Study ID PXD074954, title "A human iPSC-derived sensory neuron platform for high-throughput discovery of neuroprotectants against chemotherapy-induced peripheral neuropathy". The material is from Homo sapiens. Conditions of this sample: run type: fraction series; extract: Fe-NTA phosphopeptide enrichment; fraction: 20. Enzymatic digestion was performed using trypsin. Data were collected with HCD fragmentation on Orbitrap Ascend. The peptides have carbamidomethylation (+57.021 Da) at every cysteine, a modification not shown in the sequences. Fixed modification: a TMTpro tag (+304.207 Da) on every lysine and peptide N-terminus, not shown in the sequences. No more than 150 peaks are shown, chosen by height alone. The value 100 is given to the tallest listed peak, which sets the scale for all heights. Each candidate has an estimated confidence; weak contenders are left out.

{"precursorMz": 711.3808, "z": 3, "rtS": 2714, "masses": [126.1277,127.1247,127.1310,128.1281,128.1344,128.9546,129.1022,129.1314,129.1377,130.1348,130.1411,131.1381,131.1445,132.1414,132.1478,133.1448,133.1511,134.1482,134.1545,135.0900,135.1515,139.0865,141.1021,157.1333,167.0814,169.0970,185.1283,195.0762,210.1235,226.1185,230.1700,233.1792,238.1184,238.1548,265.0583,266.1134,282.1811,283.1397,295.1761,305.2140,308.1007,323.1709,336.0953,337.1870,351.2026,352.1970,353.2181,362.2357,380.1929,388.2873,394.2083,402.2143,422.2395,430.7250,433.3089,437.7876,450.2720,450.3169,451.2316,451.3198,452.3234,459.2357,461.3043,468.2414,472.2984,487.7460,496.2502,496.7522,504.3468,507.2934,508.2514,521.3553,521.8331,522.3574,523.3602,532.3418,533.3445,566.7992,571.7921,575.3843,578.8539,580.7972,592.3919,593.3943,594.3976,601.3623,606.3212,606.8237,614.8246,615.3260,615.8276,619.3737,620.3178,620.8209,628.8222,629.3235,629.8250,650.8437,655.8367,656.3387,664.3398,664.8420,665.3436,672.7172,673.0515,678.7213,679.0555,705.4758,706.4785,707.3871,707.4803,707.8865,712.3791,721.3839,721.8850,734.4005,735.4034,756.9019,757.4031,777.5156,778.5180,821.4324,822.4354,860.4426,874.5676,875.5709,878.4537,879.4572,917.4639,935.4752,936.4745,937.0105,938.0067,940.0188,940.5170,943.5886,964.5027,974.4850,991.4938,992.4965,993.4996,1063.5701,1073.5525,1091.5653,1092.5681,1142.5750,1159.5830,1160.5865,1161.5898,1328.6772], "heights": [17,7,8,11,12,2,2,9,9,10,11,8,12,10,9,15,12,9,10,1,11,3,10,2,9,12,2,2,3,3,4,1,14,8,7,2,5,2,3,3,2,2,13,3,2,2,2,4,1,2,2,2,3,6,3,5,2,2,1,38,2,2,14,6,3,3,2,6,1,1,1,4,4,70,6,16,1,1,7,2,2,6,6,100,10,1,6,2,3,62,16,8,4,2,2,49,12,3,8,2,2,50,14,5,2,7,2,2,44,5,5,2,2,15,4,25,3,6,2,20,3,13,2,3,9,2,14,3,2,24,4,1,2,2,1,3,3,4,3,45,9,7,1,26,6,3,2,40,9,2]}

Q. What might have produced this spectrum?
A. GVASDSGGGVS(+79.97)PALAAK [0.99]

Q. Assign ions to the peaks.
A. 126.13 -> reporter ion | 127.12 -> reporter ion | 127.13 -> reporter ion | 128.13 -> reporter ion | 128.13 -> reporter ion | 129.13 -> reporter ion | 129.14 -> reporter ion | 130.13 -> reporter ion | 130.14 -> reporter ion | 131.14 -> reporter ion | 131.14 -> reporter ion | 132.14 -> reporter ion | 132.15 -> reporter ion | 133.14 -> reporter ion | 133.15 -> reporter ion | 134.15 -> reporter ion | 134.15 -> reporter ion | 135.15 -> reporter ion | 141.10 -> internal PA-CO | 157.13 -> internal AL-CO | 169.10 -> internal PA | 185.13 -> internal AL | 265.06 -> internal S(+79.97)P | 282.18 -> internal PAL | 305.21 -> intact tag | 336.10 -> internal S(+79.97)PA | 353.22 -> internal PALA | 362.24 -> b1+ | 433.31 -> a2+ | 437.79 -> y6++ | 451.32 -> y1+ | 452.32 -> y1+ isotope | 461.30 -> b2+ | 472.30 -> y7-H3PO4++ | 504.35 -> a3+ | 521.83 -> y8-H3PO4++ | 522.36 -> y2+ | 523.36 -> y2+ isotope | 532.34 -> b3+ | 533.34 -> b3+ isotope | 575.38 -> y3-H2O+ | 578.85 -> y10-H3PO4++ | 593.39 -> y3+ | 594.40 -> y3+ isotope | 601.36 -> b4-H2O+ | 619.37 -> b4+ | 678.72 -> precursor-H3PO4+++ | 679.06 -> precursor-H3PO4+++ isotope | 706.48 -> y4+ | 707.48 -> y4+ isotope | 734.40 -> b5+ | 735.40 -> b5+ isotope | 777.52 -> y5+ | 778.52 -> y5+ isotope | 821.43 -> b6+ | 822.44 -> b6+ isotope | 860.44 -> b7-H2O+ | 874.57 -> y6+ | 875.57 -> y6+ isotope | 878.45 -> b7+ | 879.46 -> b7+ isotope | 917.46 -> b8-H2O+ | 935.48 -> b8+ | 936.47 -> b8+ isotope | 943.59 -> y7-H3PO4+ | 964.50 -> a9+ | 974.49 -> b9-H2O+ | 992.50 -> b9+ | 993.50 -> b9+ isotope | 1063.57 -> a10+ | 1073.55 -> b10-H2O+ | 1091.57 -> b10+ | 1092.57 -> b10+ isotope | 1160.59 -> b11-H3PO4+ | 1161.59 -> b11-H3PO4+ isotope | 1328.68 -> b13-H3PO4+

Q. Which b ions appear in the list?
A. b1, b2, b3, b4, b5, b6, b7, b8, b9 and b10.

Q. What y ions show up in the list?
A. y1, y2, y3, y4, y5 and y6.

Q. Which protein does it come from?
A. Formin-2 (FMN2, Q9NZ56), residues 506 to 522.